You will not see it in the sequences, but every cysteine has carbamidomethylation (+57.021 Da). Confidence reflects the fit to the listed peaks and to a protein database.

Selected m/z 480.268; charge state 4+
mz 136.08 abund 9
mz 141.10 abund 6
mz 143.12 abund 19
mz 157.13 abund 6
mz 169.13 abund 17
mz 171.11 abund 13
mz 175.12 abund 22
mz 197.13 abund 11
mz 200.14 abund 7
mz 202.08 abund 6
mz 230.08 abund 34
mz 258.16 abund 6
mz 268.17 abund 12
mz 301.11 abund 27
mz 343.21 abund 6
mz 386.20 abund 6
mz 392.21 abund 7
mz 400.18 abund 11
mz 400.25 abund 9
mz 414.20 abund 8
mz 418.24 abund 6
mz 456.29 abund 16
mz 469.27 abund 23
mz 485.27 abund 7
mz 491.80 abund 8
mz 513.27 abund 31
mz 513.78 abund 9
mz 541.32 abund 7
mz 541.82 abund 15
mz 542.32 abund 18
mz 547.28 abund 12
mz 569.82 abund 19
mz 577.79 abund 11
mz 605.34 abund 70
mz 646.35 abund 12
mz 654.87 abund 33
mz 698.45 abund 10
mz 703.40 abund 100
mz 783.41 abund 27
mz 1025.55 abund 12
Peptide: VADNLPVAIK[GG]HVEKDR
Certainty: confident
Mods: a diglycine remnant of ubiquitin on K10
Molecular formula: C83H140N26O26
Calculated mass: 1917.0432 Da
Intensity explained: 78%
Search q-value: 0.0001
Residues the ladder does not order: V1-A2, D3-N4, K14-D15
What each peak is: {"y1": 175.12, "y3": 418.24, "y4": 547.28, "y5": 646.35, "y6": 783.41, "y6^2": 392.21, "y7": 1025.55, "y8^2": 569.82, "y9^2": 605.34, "y10^2": 654.87, "y11^2": 703.40, "y11^3": 469.27, "b2": 171.11, "b4": 400.18, "b5": 513.27, "a2": 143.12, "a5": 485.27, "int. PV-28": 169.13, "int. PV": 197.13, "int. DN-28": 202.08, "int. DN": 230.08, "int. PVA": 268.17, "int. ADN": 301.11, "int. ADNL": 414.20}

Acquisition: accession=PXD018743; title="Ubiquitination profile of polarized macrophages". organism=Mus musculus. Conditions of this sample: material: macrophages; treatment: interleukin-4; extract: K-ε-GG ubiquitin remnant peptide enrichment. Digestion: trypsin. Measured on Q Exactive (HCD).